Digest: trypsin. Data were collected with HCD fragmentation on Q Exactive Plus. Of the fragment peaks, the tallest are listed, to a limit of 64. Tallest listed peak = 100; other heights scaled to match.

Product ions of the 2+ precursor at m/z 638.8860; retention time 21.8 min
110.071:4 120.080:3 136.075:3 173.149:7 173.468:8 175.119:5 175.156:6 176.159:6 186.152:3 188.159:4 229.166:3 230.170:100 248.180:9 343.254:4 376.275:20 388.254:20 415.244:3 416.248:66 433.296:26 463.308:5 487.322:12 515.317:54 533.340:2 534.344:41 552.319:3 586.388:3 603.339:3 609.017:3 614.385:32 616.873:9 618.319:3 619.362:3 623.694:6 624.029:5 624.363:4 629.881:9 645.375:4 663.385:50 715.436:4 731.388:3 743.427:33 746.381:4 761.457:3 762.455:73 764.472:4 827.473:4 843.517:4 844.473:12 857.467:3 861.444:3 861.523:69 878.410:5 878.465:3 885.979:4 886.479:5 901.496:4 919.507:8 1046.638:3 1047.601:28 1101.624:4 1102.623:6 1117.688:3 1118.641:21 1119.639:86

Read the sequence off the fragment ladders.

The precursor appears at m/z 638.8860 with charge 2+; its neutral mass is 1275.757 Da.

The y ladder begins at 19.018 (water plus a proton) and is read from the C-terminus:
y1 376.275: +357.257 = K(+229.16)
y2 433.296: +57.021 = G
y3 534.344: +101.048 = T
y4 663.385: +129.041 = E
y5 762.455: +99.070 = V
y6 861.523: +99.068 = V
Intact peptide (MH+) less the final y ion: 415.24 = W with the terminal +229.16

b series, read from the N-terminus, beginning at a proton (1.007):
b1 416.248: +415.241 = W with the terminal +229.16
b2 515.317: +99.069 = V
b3 614.385: +99.068 = V
b4 743.427: +129.042 = E
b5 844.473: +101.046 = T
b6 901.496: +57.023 = G
From the end of the b ladder to the whole peptide (MH+, less water): 357.26 = K(+229.16)

The matched peptide is [TMT6plex]-WVVETGK[TMT6plex], calculated mass 1275.759 Da.

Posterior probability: 99%
Assignments: y1 = 376.275, y2 = 433.296, y3 = 534.344, y4 = 663.385, y5 = 762.455, y6 = 861.523, b1 = 416.248, b2 = 515.317, b3 = 614.385, b4 = 743.427, b5 = 844.473, b6 = 901.496, y4-H2O = 645.375, y6-H2O = 843.517, a1 = 388.254, a2 = 487.322, a3 = 586.388, a4 = 715.436, p-H2O²⁺ = 629.881, intact tag = 230.170